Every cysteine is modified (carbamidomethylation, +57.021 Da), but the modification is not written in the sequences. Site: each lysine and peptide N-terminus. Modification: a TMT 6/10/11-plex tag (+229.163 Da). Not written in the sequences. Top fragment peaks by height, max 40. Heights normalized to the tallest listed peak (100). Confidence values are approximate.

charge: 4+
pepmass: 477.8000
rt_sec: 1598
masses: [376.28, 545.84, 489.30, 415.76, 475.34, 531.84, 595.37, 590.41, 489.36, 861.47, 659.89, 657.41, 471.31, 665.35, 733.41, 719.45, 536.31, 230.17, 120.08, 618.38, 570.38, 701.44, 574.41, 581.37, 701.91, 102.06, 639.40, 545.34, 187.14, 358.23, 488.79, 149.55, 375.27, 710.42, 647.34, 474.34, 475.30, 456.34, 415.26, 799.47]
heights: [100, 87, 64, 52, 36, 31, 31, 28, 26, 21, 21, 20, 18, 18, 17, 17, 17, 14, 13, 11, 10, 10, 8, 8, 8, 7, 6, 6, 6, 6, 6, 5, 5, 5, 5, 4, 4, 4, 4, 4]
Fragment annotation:
376.28,y1 +K
489.36,y2 +I
590.41,y3 +T
719.45,y4 +E
358.23,b2 +AG
415.76,b4 2+ +KD
489.30,b5 2+ +F
545.84,b6 2+ +L
595.37,b7 2+ +V
659.89,b8 2+ +E
710.42,b9 2+ +T
701.44,y4-H2O
102.06,immonium E
120.08,immonium F
230.17,intact tag
Sequence: AGKDFLVETIK 0.99
PTMs: only the fixed ones
Chemical formula: C80[13C]12H153N16[15N]3O23
Calculated monoisotopic mass: 1907.1700 Da
Cleavages seen: 8 of 10
Protein: Hyaluronidase PH-20 (SPAM1, P38567)
Protein positions: 195-205
Measured neutral mass: 1907.171 Da

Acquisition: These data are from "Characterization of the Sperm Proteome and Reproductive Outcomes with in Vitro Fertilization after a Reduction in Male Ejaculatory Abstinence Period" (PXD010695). Sample origin: Homo sapiens. Recorded for this sample: material: sperm from semen; clinical group: normal. enzyme=trypsin. Acquisition: HCD on Orbitrap Fusion.